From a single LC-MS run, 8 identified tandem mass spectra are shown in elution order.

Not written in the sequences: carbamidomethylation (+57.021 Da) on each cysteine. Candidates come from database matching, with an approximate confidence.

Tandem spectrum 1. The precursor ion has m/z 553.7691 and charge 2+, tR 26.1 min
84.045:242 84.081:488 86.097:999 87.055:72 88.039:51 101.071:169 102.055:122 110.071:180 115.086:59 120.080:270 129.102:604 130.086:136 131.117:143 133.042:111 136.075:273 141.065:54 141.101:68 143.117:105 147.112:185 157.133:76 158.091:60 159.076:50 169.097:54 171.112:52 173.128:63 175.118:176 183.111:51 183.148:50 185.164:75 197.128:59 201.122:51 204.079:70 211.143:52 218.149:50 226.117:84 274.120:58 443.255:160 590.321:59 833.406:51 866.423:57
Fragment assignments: {"L/I immonium": 86.097, "y(1)-H2O": 129.102, "K-NH3 immonium": 84.081, "F immonium": 120.080, "E-H2O immonium": 84.045, "y(1)": 147.112, "Q immonium": 101.071, "y(4)": 443.255, "y(1)-NH3": 130.086, "E immonium": 102.055, "C(cam) immonium": 133.042, "N immonium": 87.055, "y(5)": 590.321, "b(2)": 274.120, "y(7)": 833.406, "y(2)-NH3": 201.122, "y(2)": 218.149}
Match: LCENFPQAK
Posterior probability: 99%

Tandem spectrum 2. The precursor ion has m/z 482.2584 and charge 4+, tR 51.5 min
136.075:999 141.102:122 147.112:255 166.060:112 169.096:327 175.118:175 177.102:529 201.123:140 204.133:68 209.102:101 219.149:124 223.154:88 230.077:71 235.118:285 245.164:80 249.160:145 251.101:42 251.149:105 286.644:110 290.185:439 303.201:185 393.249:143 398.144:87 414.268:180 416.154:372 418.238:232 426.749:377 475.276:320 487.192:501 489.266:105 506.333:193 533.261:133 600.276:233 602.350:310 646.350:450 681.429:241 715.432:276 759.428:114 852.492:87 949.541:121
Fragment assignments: {"Y immonium": 136.075, "b(4)": 487.192, "y(8)^2+": 426.749, "b(3)": 416.154, "y(9)^2+": 475.276, "y(6)": 602.350, "int. PH": 235.118, "y(7)": 715.432, "y(1)": 147.112, "b(5)": 600.276, "y(8)-NH3^2+": 418.238, "y(3)": 303.201, "y(9)": 949.541, "int. HI": 251.149, "y(5)": 489.266, "int. HA": 209.102, "int. HI-CO": 223.154, "y(8)": 852.492, "b(3)-H2O": 398.144, "a(2)": 251.101}
Match: DYHAIYLTPHILADGVK
Posterior probability: 99%

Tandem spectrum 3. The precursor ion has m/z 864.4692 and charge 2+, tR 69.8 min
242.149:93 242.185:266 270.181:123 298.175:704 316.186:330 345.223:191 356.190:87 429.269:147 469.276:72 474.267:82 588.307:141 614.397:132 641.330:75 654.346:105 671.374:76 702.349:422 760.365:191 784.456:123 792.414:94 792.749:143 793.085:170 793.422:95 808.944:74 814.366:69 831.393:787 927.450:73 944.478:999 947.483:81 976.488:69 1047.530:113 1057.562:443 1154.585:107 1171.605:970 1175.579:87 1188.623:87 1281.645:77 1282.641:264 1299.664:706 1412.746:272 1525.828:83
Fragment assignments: {"y(8)": 944.478, "y(10)": 1171.605, "y(7)": 831.393, "y(11)": 1299.664, "b(3)-H2O": 298.175, "y(9)": 1057.562, "y(6)": 702.349, "b(3)": 316.186, "y(12)": 1412.746, "y(11)-NH3": 1282.641, "y(3)": 345.223, "b(4)": 429.269, "y(5)": 588.307, "b(7)": 784.456, "y(10)-NH3": 1154.585, "b(6)-NH3": 654.346, "int. LQ": 242.149, "int. LQN": 356.190, "y(13)": 1525.828, "y(4)": 474.267, "y(11)-H2O": 1281.645, "b(6)": 671.374, "y(11)-H2O^2+": 641.330, "y(8)-NH3": 927.450, "int. LLQN": 469.276, "y(7)-NH3": 814.366}
Match: TTLLQNLLENNEGLR
Posterior probability: 99%

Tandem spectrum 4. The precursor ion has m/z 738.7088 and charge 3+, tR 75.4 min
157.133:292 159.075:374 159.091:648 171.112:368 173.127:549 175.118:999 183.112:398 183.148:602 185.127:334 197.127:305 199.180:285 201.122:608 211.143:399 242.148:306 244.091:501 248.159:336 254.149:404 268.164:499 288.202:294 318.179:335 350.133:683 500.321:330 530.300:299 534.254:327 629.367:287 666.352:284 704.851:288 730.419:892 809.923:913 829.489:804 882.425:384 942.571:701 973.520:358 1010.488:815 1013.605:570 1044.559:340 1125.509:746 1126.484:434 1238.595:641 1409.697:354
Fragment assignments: {"y(1)": 175.118, "y(15)^2+": 809.923, "y(9)": 1010.488, "y(10)": 1125.509, "y(11)": 1238.595, "int. DGA": 244.091, "int. PLG": 268.164, "y(7)": 882.425, "b(2)": 171.112, "b(3)": 318.179, "y(13)^2+": 704.851, "y(5)": 666.352}
Match: LGFYDPLGLLDGASESKFER
Posterior probability: 99%

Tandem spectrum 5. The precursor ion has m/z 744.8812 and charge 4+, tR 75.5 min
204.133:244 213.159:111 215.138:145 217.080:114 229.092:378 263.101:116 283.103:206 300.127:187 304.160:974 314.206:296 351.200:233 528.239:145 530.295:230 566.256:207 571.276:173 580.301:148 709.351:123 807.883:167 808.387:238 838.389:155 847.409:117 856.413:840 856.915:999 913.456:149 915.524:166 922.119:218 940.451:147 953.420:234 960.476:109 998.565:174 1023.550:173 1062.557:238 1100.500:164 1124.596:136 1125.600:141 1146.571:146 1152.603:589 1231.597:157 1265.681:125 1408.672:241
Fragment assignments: {"y(14)^2+ isotope": 856.915, "y(2)": 304.160, "y(14)^2+": 856.413, "b(9)": 1152.603, "y(13)^2+ isotope": 808.387, "y(22)^3+": 922.119, "y(4)": 566.256, "b(8)": 1023.550, "y(14)^3+": 571.276, "y(13)^2+": 807.883, "a(9) isotope": 1125.600, "a(9)": 1124.596, "b(10)": 1265.681, "y(14)-H2O^2+": 847.409, "b(2)": 213.159}
Match: VLWRPIEEELPTLYRELGTDFDER
Posterior probability: 90%

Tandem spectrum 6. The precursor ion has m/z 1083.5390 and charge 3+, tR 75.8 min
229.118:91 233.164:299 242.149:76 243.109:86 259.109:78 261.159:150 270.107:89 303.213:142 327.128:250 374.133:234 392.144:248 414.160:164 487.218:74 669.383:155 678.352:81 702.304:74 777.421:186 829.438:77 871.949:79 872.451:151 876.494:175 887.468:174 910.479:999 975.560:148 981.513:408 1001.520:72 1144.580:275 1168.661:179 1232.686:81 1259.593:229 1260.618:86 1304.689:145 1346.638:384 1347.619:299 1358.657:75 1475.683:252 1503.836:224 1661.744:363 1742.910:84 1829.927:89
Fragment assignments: {"a(2)": 233.164, "y(21)-NH3^2+": 1144.580, "int. PND": 327.128, "y(6)": 777.421, "y(11)-CH4SO": 1168.661, "y(7)": 876.494, "int. SPND": 414.160, "y(16)^2+ isotope": 872.451, "b(2)": 261.159, "y(8)": 975.560, "y(2)": 303.213, "y(17)": 1829.927, "y(16)": 1742.910, "y(11)": 1232.686, "y(5)": 678.352, "y(16)^2+": 871.949, "int. AAV": 242.149}
Match: FITASYGM[+15.9949]GVNYVSPNDIADAAVVVLM[+15.9949]DRK
Posterior probability: 90%
Probable co-eluting peptide: EFDLGEESDYAPFTNYLR, 2+, precursor 1083.49. Ions: b(3) 392.144, y(7) 910.479, y(8) 981.513, y(10) 1259.593, y(11) 1346.638, y(14) 1661.744

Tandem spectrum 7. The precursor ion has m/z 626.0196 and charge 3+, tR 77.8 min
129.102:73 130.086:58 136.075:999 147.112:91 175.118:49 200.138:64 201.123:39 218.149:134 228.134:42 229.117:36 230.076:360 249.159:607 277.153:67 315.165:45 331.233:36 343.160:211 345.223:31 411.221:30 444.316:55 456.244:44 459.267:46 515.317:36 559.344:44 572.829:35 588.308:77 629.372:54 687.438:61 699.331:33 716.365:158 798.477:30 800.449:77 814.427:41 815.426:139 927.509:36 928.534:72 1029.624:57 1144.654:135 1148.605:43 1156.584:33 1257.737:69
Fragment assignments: {"Y immonium": 136.075, "a(2)": 249.159, "int. DN": 230.076, "int. IDN": 343.160, "y(10)": 1144.654, "y(2)": 218.149, "y(1)": 147.112, "y(14)^2+": 800.449, "y(1)-H2O": 129.102, "y(11)": 1257.737, "b(2)": 277.153, "y(2)-H2O": 200.138, "y(6)": 687.438, "y(1)-NH3": 130.086, "y(9)": 1029.624, "y(4)": 444.316, "y(11)^2+": 629.372, "int. IDNL": 456.244, "y(5)": 559.344, "int. NL": 228.134, "y(2)-NH3": 201.123, "y(9)^2+": 515.317, "int. ID": 229.117, "y(3)": 331.233, "y(10)^2+": 572.829, "y(7)-NH3": 798.477}
Match: YIDNLLDTIQKDLLAK
Posterior probability: 99%
Probable co-eluting peptide: ISM[+15.9949]LAVVGYLVQENGIR, 3+, precursor 626.68. Ions: y(1) 175.118, y(3) 345.223, y(4) 459.267, y(5) 588.308, y(6) 716.365, y(10) 1148.605

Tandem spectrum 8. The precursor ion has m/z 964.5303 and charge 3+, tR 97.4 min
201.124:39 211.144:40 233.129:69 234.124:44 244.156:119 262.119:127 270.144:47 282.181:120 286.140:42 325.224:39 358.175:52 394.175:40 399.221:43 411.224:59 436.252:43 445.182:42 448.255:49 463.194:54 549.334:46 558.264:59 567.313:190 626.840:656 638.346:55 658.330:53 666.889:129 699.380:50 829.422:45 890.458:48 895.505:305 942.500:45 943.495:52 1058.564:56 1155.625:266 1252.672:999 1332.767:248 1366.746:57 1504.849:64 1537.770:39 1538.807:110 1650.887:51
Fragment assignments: {"y(10)": 1252.672, "y(10)^2+": 626.840, "y(7)": 895.505, "y(9)": 1155.625, "int. PAIIGD": 567.313, "b(2)": 262.119, "int. PAI": 282.181, "b(5)-H2O": 558.264, "y(8)": 1058.564, "b(4)": 463.194, "int. PPY": 358.175, "b(9)-NH3": 943.495, "y(14)": 1650.887, "y(5)": 699.380, "y(7)^2+": 448.255, "int. TAP": 270.144, "b(9)-H2O": 942.500, "a(2)": 234.124, "int. IIGD": 399.221, "int. IGD": 286.140, "b(4)-H2O": 445.182, "int. LP": 211.144, "int. SI": 201.124}
Match: NFNSIVLTAPAIIGDLPPYPVYFTLR
Posterior probability: 90%

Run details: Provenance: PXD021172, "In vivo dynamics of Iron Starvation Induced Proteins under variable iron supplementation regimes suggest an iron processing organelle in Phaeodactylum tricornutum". This one is from Phaeodactylum tricornutum. Recorded for this sample: material: cells. Enzyme used for proteolysis: trypsin. Instrument for these spectra: Q Exactive Plus.